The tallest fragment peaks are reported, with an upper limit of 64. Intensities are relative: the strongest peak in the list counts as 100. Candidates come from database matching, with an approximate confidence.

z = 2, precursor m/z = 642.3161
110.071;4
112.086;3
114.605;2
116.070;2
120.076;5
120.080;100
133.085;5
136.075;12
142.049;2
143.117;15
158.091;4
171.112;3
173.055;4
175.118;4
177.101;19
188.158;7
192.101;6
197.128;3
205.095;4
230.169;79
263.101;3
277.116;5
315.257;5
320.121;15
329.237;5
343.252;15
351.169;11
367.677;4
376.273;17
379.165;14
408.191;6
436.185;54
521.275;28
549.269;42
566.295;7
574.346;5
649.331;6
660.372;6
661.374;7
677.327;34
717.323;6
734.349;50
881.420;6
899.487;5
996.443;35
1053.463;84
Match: (tmt)-C(mmts)GLQGFDGIV [almost certain, 99%]
Formula: C53[13C]4H91N12[15N]O16S2 | Calculated monoisotopic mass: 1282.6253 Da | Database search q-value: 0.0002 | Precursor neutral mass: 1282.618 Da | Residues whose order the peaks leave open: I9-V10
What each peak is: Imm-F = 120.080; internal GL-CO = 143.117; internal GL = 171.112; internal DG = 173.055; internal GF-CO = 177.101; internal GF = 205.095; cleaved tag = 230.169; internal FD = 263.101; internal GFD = 320.121; a1 = 351.169; b1 = 379.165; a2 = 408.191; b2 = 436.185; a3 = 521.275; b3 = 549.269; a4 = 649.331; b4 = 677.327; b5-NH3 = 717.323; b5 = 734.349; b6 = 881.420; b7 = 996.443; b8 = 1053.463

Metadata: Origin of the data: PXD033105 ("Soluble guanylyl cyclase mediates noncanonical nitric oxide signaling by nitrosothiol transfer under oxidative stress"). The study covers Mus musculus and Rattus norvegicus. Proteolysis: trypsin. Measured on Q Exactive HF.